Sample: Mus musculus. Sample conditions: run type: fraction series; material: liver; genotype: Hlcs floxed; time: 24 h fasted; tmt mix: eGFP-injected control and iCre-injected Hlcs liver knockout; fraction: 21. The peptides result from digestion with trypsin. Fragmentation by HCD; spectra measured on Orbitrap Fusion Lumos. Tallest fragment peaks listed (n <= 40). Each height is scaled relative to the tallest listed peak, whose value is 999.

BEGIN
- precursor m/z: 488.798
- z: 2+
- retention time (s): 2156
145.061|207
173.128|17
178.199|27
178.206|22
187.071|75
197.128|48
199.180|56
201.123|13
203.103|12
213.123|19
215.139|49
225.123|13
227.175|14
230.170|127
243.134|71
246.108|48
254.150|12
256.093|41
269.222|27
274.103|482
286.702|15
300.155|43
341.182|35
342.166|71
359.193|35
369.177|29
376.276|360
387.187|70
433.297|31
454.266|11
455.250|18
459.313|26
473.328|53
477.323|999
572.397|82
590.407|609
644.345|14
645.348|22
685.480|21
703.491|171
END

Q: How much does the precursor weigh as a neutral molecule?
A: 975.581 Da = 2 × (m/z − 1.00728).

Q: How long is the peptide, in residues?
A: Peptide length = 7 residues.

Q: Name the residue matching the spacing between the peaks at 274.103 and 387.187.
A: Difference 113.084, in line with leucine or isoleucine (L/I) (residue mass 113.084).

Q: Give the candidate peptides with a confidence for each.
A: SGELLTK[TMT6plex]
Match confidence: 98%

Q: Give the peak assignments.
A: y2 (477.323), y3 (590.407), b3 (274.103), y1 (376.276), b2 (145.061), y4 (703.491), intact tag (230.170), y3-H2O (572.397), int(GE) (187.071), int(EL) (243.134), b4 (387.187), int(LL-CO) (199.180), int(LT) (215.139), a3 (246.108), int(LT-H2O) (197.128), int(GEL) (300.155), b3-H2O (256.093), a4 (359.193), b4-H2O (369.177), y2-H2O (459.313), y4-H2O (685.480), int(LL) (227.175), int(EL-H2O) (225.123)

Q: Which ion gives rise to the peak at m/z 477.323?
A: That's y2 at m/z 477.323, in other words the last 2 residues (TK), charge 1+.